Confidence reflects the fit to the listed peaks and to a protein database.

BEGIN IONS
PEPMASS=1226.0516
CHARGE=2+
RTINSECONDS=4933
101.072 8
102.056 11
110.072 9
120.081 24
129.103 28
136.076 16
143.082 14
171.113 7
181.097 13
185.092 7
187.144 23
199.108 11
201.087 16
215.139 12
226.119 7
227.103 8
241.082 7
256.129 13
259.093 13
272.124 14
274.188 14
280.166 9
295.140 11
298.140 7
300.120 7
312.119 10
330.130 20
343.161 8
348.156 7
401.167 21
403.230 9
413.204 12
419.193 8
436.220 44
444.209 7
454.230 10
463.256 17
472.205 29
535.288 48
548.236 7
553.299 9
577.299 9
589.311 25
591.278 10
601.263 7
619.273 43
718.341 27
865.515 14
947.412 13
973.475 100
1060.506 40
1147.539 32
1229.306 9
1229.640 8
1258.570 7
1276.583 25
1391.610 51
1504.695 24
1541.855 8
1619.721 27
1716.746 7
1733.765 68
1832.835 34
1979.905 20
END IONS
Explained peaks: {"y2 +RV": 274.188, "y3 +E": 403.230, "y4 +W": 589.311, "y8": 973.475, "y10 +SS": 1147.539, "y11 +E": 1276.583, "y13 +ID": 1504.695, "y14 +D": 1619.721, "y16 +VN": 1832.835, "y17 +F": 1979.905, "b2 +AA": 143.082, "b3 +E": 272.124, "b4 +E": 401.167, "b5 +A": 472.205, "b6 +F": 619.273, "b7 +V": 718.341, "b9 +ND": 947.412, "b10 +I": 1060.506, "b13 +DES": 1391.610, "b17": 1733.765, "y11-H2O": 1258.570, "b6-H2O": 601.263, "a5": 444.209, "a6": 591.278, "internal SP": 185.092, "internal AE": 201.087, "internal EE-H2O": 241.082, "internal PGT": 256.129, "internal EE": 259.093, "internal AEE-H2O": 312.119, "internal AEE": 330.130, "internal NDI": 343.161, "internal EAF": 348.156, "immonium E": 102.056, "immonium F": 120.081}
Peptide: AAEEAFVNDIDESSPGTEWERV [confident]
Formula: C105H155N27O41 | Precursor error: +0.5 ppm | Bonds covered: 17 of 21 | Precursor neutral mass: 2450.089 Da | Order taken from the database: P15-T17, R21-V22

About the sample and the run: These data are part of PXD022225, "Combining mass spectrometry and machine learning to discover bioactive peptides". Species sampled: Mus musculus. The sample: material: brain; strain: C57BL/KS; genotype: Lepr db/+; health: lean control; time: age 15 weeks. Measurement was carried out with no protease digestion. The data were collected using HCD fragmentation.